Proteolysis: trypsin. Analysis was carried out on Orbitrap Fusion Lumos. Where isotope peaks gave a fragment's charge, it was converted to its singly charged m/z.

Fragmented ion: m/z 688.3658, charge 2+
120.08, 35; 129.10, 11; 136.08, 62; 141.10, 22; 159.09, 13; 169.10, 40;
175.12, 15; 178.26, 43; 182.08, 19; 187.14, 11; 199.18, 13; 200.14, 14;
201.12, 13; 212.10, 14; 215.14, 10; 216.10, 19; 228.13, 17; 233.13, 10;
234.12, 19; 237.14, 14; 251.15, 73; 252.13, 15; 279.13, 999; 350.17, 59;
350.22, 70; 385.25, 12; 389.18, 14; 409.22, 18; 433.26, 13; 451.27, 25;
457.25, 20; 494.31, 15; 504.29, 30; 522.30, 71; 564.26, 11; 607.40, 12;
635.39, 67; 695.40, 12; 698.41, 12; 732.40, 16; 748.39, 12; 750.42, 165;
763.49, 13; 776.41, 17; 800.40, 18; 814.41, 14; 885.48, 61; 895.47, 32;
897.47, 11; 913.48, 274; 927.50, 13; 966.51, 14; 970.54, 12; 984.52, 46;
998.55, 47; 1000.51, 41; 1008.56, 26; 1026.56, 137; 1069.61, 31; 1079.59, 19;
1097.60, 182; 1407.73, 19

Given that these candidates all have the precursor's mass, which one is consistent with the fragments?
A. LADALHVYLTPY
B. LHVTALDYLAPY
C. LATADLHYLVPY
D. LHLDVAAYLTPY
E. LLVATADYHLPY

Candidate B. The matched b and y ions number 3 for A, 13 for B, 3 for C, 5 for D and 4 for E.

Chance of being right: 0.99
Ion assignments: immonium Y 136.08, int. AP-CO 141.10, int. AP 169.10, y_1 182.08, int. VT 201.12, int. HV 237.14, b_2 251.15, y_2 279.13, y_3 350.17, b_3 350.22, int. HVTA 409.22, b_4-H2O 433.26, b_4 451.27, b_8²⁺ 457.25, a_5 494.31, b_5-H2O 504.29, b_5 522.30, a_6 607.40, b_6 635.39, b_7-H2O 732.40, b_7 750.42, a_8 885.48, b_8-H2O 895.47, b_8 913.48, b_9-H2O 1008.56, b_9 1026.56, a_10 1069.61, b_10-H2O 1079.59, b_10 1097.60